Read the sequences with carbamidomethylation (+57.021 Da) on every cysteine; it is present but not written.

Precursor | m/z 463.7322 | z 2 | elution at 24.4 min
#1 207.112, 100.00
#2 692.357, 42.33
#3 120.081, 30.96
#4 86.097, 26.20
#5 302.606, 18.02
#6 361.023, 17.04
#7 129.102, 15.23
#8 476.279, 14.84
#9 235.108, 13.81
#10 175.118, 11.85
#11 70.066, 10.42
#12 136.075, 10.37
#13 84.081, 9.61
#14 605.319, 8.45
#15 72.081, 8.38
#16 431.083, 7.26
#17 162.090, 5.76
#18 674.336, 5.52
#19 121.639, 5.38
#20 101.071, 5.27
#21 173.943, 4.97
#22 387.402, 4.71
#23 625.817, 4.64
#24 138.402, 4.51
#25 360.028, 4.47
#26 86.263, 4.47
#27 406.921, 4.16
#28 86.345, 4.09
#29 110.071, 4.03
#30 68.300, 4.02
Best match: SFSETLSR
How sure: 98%
Mods: none | Theoretical neutral mass: 925.4505 Da | Mass error: -0.7 ppm | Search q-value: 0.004 | Taxon: Aspergillus brasiliensis | Precursor neutral mass: 925.450 Da | Order taken from the database: S1-F2, T5-S7
Fragment ions:
immonium L/I	86.10
immonium F	120.08
y1	175.12
a2	207.11
b2	235.11
y4	476.28
y5	605.32
y6-H2O	674.34
y6	692.36

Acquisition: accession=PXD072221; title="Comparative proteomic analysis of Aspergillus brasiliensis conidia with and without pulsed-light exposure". The analysed material came from Aspergillus brasiliensis CBS 101740. Proteolysis: trypsin. Recorded on Q Exactive HF.